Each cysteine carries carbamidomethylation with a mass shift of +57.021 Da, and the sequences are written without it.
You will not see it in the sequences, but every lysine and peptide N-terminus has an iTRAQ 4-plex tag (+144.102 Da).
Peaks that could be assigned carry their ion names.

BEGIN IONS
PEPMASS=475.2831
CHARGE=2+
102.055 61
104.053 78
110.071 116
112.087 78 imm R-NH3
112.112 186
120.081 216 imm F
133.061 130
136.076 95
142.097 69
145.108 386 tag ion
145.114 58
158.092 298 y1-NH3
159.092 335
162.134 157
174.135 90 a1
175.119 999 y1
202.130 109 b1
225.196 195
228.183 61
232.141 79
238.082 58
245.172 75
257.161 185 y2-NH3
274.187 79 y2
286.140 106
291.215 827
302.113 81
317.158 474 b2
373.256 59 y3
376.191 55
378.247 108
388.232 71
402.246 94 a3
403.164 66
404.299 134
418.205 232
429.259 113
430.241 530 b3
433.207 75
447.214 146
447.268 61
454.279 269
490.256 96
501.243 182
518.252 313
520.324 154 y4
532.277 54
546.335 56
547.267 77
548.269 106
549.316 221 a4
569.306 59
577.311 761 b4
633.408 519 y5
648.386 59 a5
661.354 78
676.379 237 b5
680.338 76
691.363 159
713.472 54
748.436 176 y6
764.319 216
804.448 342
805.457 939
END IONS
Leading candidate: GDLFVVR
Confidence: 99%
Close rivals: nothing close
PTMs: only the fixed ones | Molecular formula: C41[13C]3H72N11[15N]O11 | Theoretical neutral mass: 948.5515 Da | Mass error: +0.2 ppm | Backbone bonds with an ion: 6 of 6 | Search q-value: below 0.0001 | Protein match: Cilia- and flagella-associated protein 251 (Cfap251, E9Q743) | Residues the ladder does not order: none

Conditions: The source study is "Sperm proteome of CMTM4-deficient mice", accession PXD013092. Organism: Mus musculus. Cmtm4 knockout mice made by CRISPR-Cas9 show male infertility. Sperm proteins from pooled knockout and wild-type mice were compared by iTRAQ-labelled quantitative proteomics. Experimental condition: material: sperm; itraq mix: Cmtm4 knockout and wild type. Digestion: trypsin. Source instrument: Q Exactive.